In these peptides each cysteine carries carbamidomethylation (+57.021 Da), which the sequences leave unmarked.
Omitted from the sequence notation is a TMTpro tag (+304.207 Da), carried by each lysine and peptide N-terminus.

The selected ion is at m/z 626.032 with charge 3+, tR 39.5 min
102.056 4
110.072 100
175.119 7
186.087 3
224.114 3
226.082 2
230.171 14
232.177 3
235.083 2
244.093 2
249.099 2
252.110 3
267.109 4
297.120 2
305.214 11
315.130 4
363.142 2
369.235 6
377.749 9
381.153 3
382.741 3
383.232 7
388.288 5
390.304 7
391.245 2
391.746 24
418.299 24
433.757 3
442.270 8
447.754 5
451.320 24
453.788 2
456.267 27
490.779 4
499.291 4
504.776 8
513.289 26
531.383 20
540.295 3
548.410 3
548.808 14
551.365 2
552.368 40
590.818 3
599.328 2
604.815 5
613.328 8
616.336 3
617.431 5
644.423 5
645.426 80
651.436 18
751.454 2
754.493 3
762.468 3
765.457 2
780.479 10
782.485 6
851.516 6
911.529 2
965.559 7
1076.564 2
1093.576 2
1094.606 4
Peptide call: LINHENAEVTK
Certainty: confident
Mods: only the fixed ones | Calculated mass: 1875.0711 Da | Measured neutral mass: 1875.074 Da | Residues whose order the peaks leave open: none
Ions assigned: 102.06 imm. E, 110.07 imm. H, 186.09 int NA, 224.11 int NH-CO, 226.08 int EN-H2O, 244.09 int EN, 249.10 int HE-H2O, 252.11 int NH, 267.11 int HE, 297.12 int ENA-H2O, 305.21 intact tag, 315.13 int ENA, 363.14 int NHE-H2O, 381.15 int NHE, 382.74 b4-H2O^2+, 383.23 b4-NH3^2+, 390.30 a1, 391.75 b4^2+, 418.30 b1, 447.75 b5-NH3^2+, 451.32 y1, 456.27 b5^2+, 504.78 b6-NH3^2+, 513.29 b6^2+, 531.38 b2, 540.30 b7-NH3^2+, 548.81 b7^2+, 552.37 y2, 604.82 b8-NH3^2+, 613.33 b8^2+, 616.34 y8^2+, 617.43 a3, 645.43 b3, 651.44 y3, 754.49 a4, 762.47 y4-H2O, 765.46 b4-NH3, 780.48 y4, 782.49 b4, 851.52 y5, 911.53 b5, 965.56 y6, 1094.61 y7

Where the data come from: Material from Arabidopsis thaliana was analysed. Experimental condition: material: seedlings; medium: MS solid medium. Enzymatic digestion was performed using trypsin. Acquired on Q Exactive HF with HCD.